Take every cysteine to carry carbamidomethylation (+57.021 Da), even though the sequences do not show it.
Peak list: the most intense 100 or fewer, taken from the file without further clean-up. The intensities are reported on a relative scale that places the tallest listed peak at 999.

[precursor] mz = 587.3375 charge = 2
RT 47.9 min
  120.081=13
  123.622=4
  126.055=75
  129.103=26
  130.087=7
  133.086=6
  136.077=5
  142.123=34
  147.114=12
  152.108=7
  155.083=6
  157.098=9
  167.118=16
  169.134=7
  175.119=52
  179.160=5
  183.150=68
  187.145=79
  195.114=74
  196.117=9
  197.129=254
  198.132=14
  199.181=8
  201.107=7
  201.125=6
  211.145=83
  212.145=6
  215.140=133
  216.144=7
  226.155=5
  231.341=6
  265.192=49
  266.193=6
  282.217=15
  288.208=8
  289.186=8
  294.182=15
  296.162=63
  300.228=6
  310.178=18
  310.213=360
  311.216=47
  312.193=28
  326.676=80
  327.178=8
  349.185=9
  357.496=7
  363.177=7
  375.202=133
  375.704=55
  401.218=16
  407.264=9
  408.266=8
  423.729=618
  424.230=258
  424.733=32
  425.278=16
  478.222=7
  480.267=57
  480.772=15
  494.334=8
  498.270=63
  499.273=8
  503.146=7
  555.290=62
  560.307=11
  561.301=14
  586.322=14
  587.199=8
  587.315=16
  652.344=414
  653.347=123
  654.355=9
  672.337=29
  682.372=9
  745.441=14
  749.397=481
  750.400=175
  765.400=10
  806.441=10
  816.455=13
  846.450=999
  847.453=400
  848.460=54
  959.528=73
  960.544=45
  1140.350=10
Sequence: LTLPPPGPPER
Reliability: confident, 99%
Chemical formula: C54H88N14O15; Precursor error: +4.3 ppm; Cleavages seen: 8 of 10; Source protein: FK506-binding protein-like (FKBPL, Q9UIM3); Location: 241-251; Measured neutral mass: 1172.660 Da; Order not fixed by the main ion series: L1-T2, P9-E10
Fragment annotation: PG internal 155.083 | PP-CO internal 167.118 | y1 175.119 | LP-CO internal 183.150 | a2 187.145 | PP internal 195.114 | PP internal 13C 196.117 | b2-H2O 197.129 | b2-H2O 13C 198.132 | LP internal 211.145 | b2 215.140 | b2 13C 216.144 | TLP-H2O internal 294.182 | a3 300.228 | b3-H2O 310.213 | b3-H2O 13C 311.216 | TLP internal 312.193 | y6++ 326.676 | y6++ 13C 327.178 | y7++ 375.202 | y7++ 13C 375.704 | y3 401.218 | b4-H2O 407.264 | y8++ 423.729 | y8++ 13C 424.230 | y8++ 13C2 424.733 | b4 425.278 | y9++ 480.267 | y9++ 13C 480.772 | y4 498.270 | y4 13C 499.273 | y5 555.290 | y6 652.344 | y6 13C 653.347 | y6 13C2 654.355 | y7 749.397 | y7 13C 750.400 | y8 846.450 | y8 13C 847.453 | y8 13C2 848.460 | y9 959.528

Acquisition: The sample under study is from Homo sapiens. Fragmentation was carried out by HCD.